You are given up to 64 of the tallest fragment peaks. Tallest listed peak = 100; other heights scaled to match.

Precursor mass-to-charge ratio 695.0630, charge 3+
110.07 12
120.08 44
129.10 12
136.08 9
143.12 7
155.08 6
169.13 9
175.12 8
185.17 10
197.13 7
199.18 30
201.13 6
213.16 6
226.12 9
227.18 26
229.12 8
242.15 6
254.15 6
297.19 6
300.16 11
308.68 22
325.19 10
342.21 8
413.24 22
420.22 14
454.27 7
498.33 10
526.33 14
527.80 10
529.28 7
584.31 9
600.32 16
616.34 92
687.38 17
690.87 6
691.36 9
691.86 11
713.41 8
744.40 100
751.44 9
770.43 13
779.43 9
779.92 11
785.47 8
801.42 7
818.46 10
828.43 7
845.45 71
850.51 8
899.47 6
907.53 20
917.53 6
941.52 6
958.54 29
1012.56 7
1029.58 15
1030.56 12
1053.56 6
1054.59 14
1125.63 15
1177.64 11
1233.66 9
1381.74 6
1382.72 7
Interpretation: LLADLPGAVGFALTGAPVSGTR (99%)
Modifications: none
Calculated monoisotopic mass: 2082.1473 Da
Mass error: +9.5 ppm
Matched intensity: 74%
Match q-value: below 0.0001
Source protein: UDP-N-acetylmuramoyl-L-alanyl-D-glutamate--2,6-diaminopimelate ligase (murE, Q728U3)
Organism: Nitratidesulfovibrio vulgaris
Precursor neutral mass: 2082.167 Da
Fragment matches: imm(F) = 120.08, PG internal = 155.08, PV-CO internal = 169.13, y(1)+ = 175.12, PV internal = 197.13, a(2)+ = 199.18, DL-CO internal = 201.13, PGA internal = 226.12, b(2)+ = 227.18, DL internal = 229.12, LAD internal = 300.16, y(6)++ = 308.68, PGAV internal = 325.19, b(4)+ = 413.24, y(4)+ = 420.22, a(5)+ = 498.33, b(5)+ = 526.33, PGAVGF internal = 529.28, y(6)+ = 616.34, y(7)+ = 687.38, y(8)+ = 744.40, b(8)+ = 751.44, y(17)-H2O++ = 770.43, y(17)++ = 779.43, y(9)-NH3+ = 828.43, y(9)+ = 845.45, b(9)+ = 850.51, b(10)+ = 907.53, y(10)-NH3+ = 941.52, y(10)+ = 958.54, y(11)-NH3+ = 1012.56, y(11)+ = 1029.58, b(11)+ = 1054.59, b(12)+ = 1125.63, y(13)+ = 1233.66

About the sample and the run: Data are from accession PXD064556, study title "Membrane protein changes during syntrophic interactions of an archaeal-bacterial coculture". The study covers Nitratidesulfovibrio vulgaris str. Hildenborough and Methanococcus maripaludis S2. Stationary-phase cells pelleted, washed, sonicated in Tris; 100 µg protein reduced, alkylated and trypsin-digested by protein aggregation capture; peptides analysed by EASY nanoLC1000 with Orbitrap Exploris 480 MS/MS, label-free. Conditions of this sample: material: whole cells; medium: CCMA medium, anaerobic, 37 °C; time: stationary phase. Protease: trypsin. Instrument used: Orbitrap Exploris 480. Fragmentation used: HCD.